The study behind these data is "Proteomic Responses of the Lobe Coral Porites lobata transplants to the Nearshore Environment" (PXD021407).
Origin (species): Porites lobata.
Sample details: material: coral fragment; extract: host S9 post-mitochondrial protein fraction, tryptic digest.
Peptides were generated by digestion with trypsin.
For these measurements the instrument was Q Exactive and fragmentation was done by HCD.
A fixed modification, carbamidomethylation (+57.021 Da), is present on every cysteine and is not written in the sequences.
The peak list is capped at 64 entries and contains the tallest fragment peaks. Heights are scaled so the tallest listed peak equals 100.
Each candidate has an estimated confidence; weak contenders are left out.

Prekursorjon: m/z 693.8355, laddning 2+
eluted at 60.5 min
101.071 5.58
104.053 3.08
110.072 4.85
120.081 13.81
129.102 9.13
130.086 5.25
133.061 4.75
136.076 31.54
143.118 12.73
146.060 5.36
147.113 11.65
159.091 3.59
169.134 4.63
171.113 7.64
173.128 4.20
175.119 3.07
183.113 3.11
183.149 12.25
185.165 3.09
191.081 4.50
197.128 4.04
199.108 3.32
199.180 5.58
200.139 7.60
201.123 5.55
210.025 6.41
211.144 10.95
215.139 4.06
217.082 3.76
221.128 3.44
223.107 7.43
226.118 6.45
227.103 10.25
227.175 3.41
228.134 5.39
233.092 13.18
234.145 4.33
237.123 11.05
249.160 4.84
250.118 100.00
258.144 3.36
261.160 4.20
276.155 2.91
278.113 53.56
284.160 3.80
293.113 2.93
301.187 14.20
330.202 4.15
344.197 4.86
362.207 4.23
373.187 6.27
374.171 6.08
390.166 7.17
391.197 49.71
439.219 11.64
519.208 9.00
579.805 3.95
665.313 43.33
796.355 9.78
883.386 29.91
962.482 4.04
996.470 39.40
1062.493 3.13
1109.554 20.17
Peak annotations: {"y1": 147.113, "y2": 276.155, "y3": 439.219, "y5": 665.313, "y6": 796.355, "y7": 883.386, "y8": 996.470, "y9": 1109.554, "b2": 278.113, "b3": 391.197, "y1-H2O": 129.102, "y1-NH3": 130.086, "y2-H2O": 258.144, "y6-NH3 2+": 390.166, "b3-H2O": 373.187, "b3-NH3": 374.171, "a2": 250.118, "internal LS-CO": 173.128, "internal LS-H2O": 183.113, "internal PE-CO": 199.108, "internal IL-CO": 199.180, "internal LS": 201.123, "internal PE": 227.103, "internal IL": 227.175, "internal EY": 293.113, "internal PEYE": 519.208, "Imm-M": 104.053, "Imm-Y": 136.076}
Potential peptides:
  NYILSMPEYEK (99%)
PTMs: none
Chemical formula: C63H95N13O20S
Precursor error: +2.0 ppm
From protein: mitogen-activated protein kinase (PLOB_00041957, A0ABN8PHY1)
Protein positions: 257-267
Taxon: Porites lobata